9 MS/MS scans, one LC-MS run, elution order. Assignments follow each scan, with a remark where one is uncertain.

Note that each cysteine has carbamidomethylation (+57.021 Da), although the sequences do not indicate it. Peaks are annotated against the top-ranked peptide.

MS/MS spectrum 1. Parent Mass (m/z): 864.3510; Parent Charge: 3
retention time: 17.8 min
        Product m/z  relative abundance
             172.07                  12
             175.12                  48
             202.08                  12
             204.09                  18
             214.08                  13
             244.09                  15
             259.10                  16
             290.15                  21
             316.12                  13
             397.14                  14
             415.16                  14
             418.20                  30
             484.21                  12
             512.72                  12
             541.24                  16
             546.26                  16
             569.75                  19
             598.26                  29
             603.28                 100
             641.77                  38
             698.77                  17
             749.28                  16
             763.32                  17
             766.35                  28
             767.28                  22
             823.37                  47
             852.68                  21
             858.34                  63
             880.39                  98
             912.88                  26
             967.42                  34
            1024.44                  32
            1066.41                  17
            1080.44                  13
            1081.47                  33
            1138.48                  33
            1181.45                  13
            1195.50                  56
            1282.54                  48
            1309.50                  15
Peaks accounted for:
967.42,y9
484.21,y9^2
1024.44,y10
512.72,y10^2
1081.47,y11
541.24,y11^2
1195.50,y12
598.26,y12^2
858.34,parent-H2O^3
Rank 1: APGS(+79.97)DPFMSSGQGPNGGMGDPYSRAA (confidence 0.25); alternatively APGSDPFMS(+79.97)SGQGPNGGMGDPYSRAA (confidence 0.15); alternatively APGSDPFMSS(+79.97)GQGPNGGMGDPYSRAA (confidence 0.10); alternatively anything else (confidence 0.50)
Positional isomers that this scan does not fully resolve.
Observed mass: 2590.031 Da

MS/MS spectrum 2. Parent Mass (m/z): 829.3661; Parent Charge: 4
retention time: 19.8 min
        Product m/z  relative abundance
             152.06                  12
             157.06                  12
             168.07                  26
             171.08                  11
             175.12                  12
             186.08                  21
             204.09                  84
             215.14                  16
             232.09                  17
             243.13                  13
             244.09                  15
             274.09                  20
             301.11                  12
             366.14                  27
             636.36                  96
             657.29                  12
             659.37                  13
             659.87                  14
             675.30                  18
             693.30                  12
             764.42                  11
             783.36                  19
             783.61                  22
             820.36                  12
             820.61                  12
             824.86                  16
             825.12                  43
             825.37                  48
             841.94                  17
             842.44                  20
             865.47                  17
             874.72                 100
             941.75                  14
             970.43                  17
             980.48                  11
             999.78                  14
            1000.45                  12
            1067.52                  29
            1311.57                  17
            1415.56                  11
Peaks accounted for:
175.12,y1
636.36,y6
764.42,y7
865.47,y8
980.48,y9
1067.52,y10
1311.57,y25^2
874.72,y25^3
970.43,y28^3
232.09,b3
693.30,b8
301.11,b4-H2O
675.30,b8-H2O
824.86,parent-H2O^4
825.12,parent-NH3^4
244.09,internal-N(+0.98)Q
825.37,parent-NH3^4+i
Rank 1: SGSSSSSIPESQSNHSN(+0.98)QSDSGVSDTQPAGHVR (confidence 0.35); alternatively SGSSSSSIPESQSN(+0.98)HSNQSDSGVSDTQPAGHVR (confidence 0.35); alternatively anything else (confidence 0.30)
Positional isomers that this scan does not fully resolve.
Observed mass: 3313.435 Da

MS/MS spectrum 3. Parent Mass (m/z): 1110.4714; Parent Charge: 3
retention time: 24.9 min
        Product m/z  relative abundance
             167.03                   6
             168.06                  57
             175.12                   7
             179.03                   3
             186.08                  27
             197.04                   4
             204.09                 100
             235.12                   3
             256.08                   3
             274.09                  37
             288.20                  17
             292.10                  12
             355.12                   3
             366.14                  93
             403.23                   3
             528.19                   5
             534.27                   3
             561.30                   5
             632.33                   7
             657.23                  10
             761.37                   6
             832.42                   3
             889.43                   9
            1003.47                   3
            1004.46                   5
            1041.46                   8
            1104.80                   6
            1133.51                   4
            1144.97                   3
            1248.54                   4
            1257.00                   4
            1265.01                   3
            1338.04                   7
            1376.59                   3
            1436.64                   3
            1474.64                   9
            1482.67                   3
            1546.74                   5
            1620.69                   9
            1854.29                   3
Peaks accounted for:
175.12,y1
288.20,y2
403.23,y3
561.30,y5
632.33,y6
761.37,y7
832.42,y8
889.43,y9
1004.46,y10
1133.51,y11
1248.54,y12
1376.59,y13
1144.97,y21^2
1041.46,b10
1104.80,parent-NH3^3
Rank 1: TAM(+15.99)STPHVAEPAENEQDEQDEN(+0.98)GAEASADLR (confidence 0.90)
Molecular formula: C132H205N39O60S
Theoretical neutral mass: 3328.3910 Da
Error: +0.4 ppm
Bonds covered: 13 of 30
Observed mass: 3328.392 Da
Order not fixed by the main ion series: T1-E10, P11-E18, S27-A28

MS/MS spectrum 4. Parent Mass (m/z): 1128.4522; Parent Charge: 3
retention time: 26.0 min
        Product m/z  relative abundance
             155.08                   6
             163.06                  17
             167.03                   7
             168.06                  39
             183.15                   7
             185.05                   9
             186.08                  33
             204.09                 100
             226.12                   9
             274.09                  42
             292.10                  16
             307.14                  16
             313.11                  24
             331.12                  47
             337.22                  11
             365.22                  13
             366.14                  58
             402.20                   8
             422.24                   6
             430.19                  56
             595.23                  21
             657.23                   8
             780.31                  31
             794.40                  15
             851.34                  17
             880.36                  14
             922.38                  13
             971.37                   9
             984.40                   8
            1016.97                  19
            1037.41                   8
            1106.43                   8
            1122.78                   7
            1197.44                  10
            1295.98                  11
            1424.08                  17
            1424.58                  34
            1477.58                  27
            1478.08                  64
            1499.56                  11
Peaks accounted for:
307.14,y2
595.23,y4
780.31,y6
851.34,y7
922.38,y8
1037.41,y9
1197.44,y10
1499.56,y13
984.40,y18^2
1477.58,y27^2
331.12,b3
430.19,b4
185.05,b2-H2O
313.11,b3-H2O
402.20,a4
1122.78,parent-NH3^3
1478.08,y27^2+i
Rank 1: DSQVP(+15.99)GPIGCNCDPQGSVSSQCDAAGQCQCK (confidence 0.35); alternatively anything else (confidence 0.65)
Observed mass: 3382.335 Da

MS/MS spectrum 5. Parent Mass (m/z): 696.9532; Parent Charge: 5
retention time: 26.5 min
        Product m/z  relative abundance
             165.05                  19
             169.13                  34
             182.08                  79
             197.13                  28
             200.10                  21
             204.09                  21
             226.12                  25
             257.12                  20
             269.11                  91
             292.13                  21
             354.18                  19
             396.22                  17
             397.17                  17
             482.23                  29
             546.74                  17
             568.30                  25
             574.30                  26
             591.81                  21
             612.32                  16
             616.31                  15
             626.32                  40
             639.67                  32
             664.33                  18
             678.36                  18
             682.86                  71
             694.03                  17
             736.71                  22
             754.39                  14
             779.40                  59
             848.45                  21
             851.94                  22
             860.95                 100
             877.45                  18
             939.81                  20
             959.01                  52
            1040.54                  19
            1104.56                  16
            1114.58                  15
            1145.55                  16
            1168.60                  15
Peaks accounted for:
182.08,y1
269.11,y2
397.17,y3
664.33,y6
1145.55,y10
1114.58,b9
626.32,b10^2
682.86,b11^2
860.95,b15^2
574.30,b15^3
959.01,b17^2
639.67,b17^3
1040.54,b18^2
694.03,b18^3
1104.56,b19^2
736.71,b19^3
1168.60,b20^2
779.40,b20^3
939.81,b24^3
851.94,b15-H2O^2
169.13,internal-PV-CO
197.13,internal-PV
200.10,internal-AQ
226.12,internal-QP
257.12,internal-QQ
292.13,internal-YQ
354.18,internal-QQP
396.22,internal-QPVA
482.23,internal-QQQP
616.31,internal-PVYQQ
678.36,internal-PQQQPV
Rank 1: RPLEQQQPHHIPTSAPVYQQPQQQPVAQSY (confidence 0.90)
Molecular formula: C154H234N46O47
Theoretical neutral mass: 3479.7334 Da
Error: -1.1 ppm
Bonds covered: 12 of 29
Observed mass: 3479.730 Da
Order not fixed by the main ion series: R1-H9, P12-A15, P16-V17, P21-Q24, P25-A27

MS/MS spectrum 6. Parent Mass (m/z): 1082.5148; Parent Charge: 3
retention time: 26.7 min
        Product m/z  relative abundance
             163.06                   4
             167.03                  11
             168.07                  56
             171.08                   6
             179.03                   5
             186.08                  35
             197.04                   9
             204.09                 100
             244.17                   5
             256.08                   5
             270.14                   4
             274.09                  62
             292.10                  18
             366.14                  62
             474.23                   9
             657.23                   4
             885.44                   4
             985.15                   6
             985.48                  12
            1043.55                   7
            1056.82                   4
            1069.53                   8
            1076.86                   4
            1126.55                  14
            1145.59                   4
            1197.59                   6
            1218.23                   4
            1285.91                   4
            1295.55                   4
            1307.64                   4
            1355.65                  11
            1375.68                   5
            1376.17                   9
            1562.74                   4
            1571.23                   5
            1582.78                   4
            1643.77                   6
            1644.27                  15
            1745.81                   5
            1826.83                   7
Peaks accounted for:
474.23,y4
885.44,y9
1069.53,y11
1126.55,y12
1197.59,y13
1355.65,y15
1582.78,y18
171.08,b2
1295.55,b14
Rank 1: GP(+15.99)SGP(+15.99)P(+15.99)GPDGNKGEP(+15.99)GVVGAVGTAGPSGPSGLP(+15.99)GER (confidence 0.15); alternatively GP(+15.99)SGPP(+15.99)GP(+15.99)DGNKGEP(+15.99)GVVGAVGTAGPSGPSGLP(+15.99)GER (confidence 0.15); alternatively anything else (confidence 0.70)
Positional isomers that this scan does not fully resolve.
Observed mass: 3244.523 Da

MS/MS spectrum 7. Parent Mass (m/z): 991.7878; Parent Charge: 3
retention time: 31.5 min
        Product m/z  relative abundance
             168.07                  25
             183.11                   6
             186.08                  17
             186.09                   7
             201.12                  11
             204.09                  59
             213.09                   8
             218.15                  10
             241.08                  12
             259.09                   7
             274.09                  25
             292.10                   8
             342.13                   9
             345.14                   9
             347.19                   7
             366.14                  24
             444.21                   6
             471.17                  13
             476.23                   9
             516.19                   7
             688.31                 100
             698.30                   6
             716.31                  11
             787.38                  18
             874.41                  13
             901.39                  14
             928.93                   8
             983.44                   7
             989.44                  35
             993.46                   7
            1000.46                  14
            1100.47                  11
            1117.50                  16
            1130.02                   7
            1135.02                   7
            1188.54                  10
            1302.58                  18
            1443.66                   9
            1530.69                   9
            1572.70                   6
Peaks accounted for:
218.15,y2
347.19,y3
476.23,y4
688.31,y6
787.38,y7
874.41,y8
989.44,y9
1117.50,y10
1188.54,y11
1302.58,y12
1530.69,y14
516.19,b4
716.31,b6
901.39,b8
1000.46,b9
1443.66,b13
1572.70,b14
201.12,y2-NH3
1100.47,y10-NH3
241.08,b2-NH3
698.30,b6-H2O
186.09,internal-GQ
213.09,internal-PD
259.09,internal-EE
342.13,internal-PDE
345.14,internal-TDQ
444.21,internal-QVTD
471.17,internal-PDEE
Rank 1: QEEESLGQVTDQVEVNAQN(+0.98)SVPDEEAK (confidence 0.99)
Molecular formula: C121H193N33O54
Theoretical neutral mass: 2972.3371 Da
Error: +1.5 ppm
Bonds covered: 16 of 26
Observed mass: 2972.342 Da
Order not fixed by the main ion series: Q1-E4, S5-L6, G7-Q8, T10-V13, P22-D23, A26-K27

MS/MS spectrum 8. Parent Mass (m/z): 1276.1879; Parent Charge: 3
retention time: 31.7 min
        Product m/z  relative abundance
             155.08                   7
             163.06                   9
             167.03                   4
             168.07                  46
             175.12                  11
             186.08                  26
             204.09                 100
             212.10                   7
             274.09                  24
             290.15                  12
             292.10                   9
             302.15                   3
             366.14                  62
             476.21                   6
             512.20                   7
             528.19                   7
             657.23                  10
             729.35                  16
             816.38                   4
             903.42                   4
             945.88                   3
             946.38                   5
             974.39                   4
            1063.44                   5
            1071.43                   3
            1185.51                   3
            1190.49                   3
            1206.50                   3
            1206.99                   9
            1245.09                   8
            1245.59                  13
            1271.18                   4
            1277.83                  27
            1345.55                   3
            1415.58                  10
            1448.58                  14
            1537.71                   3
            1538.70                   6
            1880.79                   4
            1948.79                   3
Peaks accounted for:
175.12,y1
290.15,y2
476.21,y4
729.35,y7
816.38,y8
903.42,y9
1063.44,y10
1448.58,y13
945.88,y17^2
974.39,y18^2
1206.50,y22^2
212.10,b2
1071.43,b9
1415.58,b12
302.15,internal-PGF
946.38,y17^2+i
1206.99,y22^2+i
Rank 1: PNFQGTHCELCAPGFYGPGCQPCQCSSPGVADDR (confidence 0.90)
Molecular formula: C158H232N48O54S5
Theoretical neutral mass: 3825.5487 Da
Error: -1.8 ppm
Bonds covered: 13 of 33
Observed mass: 3825.542 Da
Order not fixed by the main ion series: P1-N2, F3-E9, L10-A12, P13-Y16, P18-Q21, P22-Q24, P28-V30, A31-D32

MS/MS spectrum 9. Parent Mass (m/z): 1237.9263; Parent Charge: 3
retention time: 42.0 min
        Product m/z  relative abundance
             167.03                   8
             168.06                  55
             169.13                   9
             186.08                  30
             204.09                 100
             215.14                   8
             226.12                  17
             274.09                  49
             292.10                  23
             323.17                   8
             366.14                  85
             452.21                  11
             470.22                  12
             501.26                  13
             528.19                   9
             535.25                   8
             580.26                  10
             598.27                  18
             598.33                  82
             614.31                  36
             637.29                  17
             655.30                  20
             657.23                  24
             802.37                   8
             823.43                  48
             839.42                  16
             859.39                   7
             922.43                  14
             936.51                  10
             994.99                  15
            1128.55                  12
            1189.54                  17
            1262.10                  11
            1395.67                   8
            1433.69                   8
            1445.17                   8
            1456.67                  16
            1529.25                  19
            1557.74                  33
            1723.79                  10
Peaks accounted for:
501.26,y4
823.43,y7
936.51,y8
994.99,y18^2
1128.55,y21^2
1262.10,y24^2
1395.67,y27^2
1529.25,y30^2
1557.74,y31^2
655.30,b8
922.43,b11
1189.54,b14
1456.67,b17
1723.79,b20
637.29,b8-H2O
226.12,internal-PQ
323.17,internal-PQP
452.21,internal-PPQE
535.25,internal-PP(+15.99)GPP(+15.99)G
Rank 1: TGDAGPVGPP(+15.99)GPP(+15.99)GPP(+15.99)GPP(+15.99)GPPSAGFDFSFLPQPPQEK (confidence 0.35); alternatively anything else (confidence 0.65)
Observed mass: 3710.757 Da

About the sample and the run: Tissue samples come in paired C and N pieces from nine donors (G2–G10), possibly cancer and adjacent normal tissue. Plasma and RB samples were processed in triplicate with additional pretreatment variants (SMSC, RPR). Proteins were subjected to digestion with trypsin. Dissociation method: HCD.